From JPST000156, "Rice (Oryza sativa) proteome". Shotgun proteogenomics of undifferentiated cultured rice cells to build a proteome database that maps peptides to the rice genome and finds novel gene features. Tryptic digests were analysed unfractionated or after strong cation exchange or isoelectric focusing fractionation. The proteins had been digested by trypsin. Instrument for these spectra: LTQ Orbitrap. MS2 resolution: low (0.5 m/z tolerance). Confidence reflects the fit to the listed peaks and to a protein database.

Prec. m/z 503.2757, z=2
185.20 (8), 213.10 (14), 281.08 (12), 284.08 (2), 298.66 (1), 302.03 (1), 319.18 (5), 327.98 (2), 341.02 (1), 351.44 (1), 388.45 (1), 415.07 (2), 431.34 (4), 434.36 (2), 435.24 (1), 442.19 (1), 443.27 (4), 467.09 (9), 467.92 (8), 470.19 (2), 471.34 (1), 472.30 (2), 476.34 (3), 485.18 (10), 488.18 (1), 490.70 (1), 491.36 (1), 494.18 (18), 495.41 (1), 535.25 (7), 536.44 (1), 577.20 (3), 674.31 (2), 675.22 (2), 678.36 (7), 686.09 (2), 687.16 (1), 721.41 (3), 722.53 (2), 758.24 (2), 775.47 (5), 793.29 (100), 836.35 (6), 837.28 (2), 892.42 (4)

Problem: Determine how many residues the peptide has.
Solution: Residue count: 9.

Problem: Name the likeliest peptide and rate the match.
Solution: IVDTTDITK (0.99)

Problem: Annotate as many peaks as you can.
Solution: 476.34: y4, 577.20: y5 +T, 678.36: y6 +T, 793.29: y7 +D, 892.42: y8 +V, 213.10: b2 +IV, 775.47: y7-H2O, 185.20: a2, 494.18: precursor-H2O^2

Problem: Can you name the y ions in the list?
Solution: y4, y5, y6, y7 and y8.

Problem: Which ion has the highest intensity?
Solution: Peak at m/z 793.29, assigned y7: the last 7 residues (DTTDITK), charge 1+.

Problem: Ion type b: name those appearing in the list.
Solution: b2.

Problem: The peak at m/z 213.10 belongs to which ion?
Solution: m/z 213.10 is assigned as b2, that is, the first 2 residues (IV), charge 1+.